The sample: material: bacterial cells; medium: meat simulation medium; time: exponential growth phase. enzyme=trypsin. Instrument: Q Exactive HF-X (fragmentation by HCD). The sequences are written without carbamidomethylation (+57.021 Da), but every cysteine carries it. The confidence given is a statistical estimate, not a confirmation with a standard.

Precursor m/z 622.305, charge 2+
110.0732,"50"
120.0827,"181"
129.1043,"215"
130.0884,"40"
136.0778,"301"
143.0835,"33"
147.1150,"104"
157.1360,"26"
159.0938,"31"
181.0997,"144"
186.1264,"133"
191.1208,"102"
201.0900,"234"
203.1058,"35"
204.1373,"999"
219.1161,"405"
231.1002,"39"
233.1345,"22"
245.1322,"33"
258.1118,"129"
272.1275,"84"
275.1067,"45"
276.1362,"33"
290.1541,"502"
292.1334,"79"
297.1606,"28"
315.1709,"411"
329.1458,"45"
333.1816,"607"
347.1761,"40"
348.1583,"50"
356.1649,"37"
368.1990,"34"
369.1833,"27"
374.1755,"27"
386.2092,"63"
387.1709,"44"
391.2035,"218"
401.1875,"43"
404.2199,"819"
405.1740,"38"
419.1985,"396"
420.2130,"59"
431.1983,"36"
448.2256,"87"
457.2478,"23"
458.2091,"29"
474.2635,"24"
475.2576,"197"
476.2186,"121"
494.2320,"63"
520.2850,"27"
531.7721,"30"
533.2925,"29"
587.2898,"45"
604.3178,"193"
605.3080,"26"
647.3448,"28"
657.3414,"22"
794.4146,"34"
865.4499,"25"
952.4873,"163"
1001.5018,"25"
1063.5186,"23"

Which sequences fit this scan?
YQSAFNLSADK - good, 90%

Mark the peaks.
{"120.08": "F immonium", "129.10": "y1-H2O", "130.09": "y1-NH3", "136.08": "Y immonium", "147.12": "y1", "275.11": "b2-NH3", "292.13": "b2", "315.17": "y3-H2O", "333.18": "y3", "386.21": "internal NLSA", "420.21": "y4", "531.77": "y10-H2O(2+)", "647.34": "y6", "794.41": "y7", "865.45": "y8", "952.49": "y9", "1063.52": "y10-NH3"}

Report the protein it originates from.
CDP-glycerol glycerophosphotransferase family protein (CNY62_04720, A0A1D2KKA5, Brochothrix thermosphacta), residues 163 to 173.

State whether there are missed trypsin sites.
The peptide contains none.

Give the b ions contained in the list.
b2.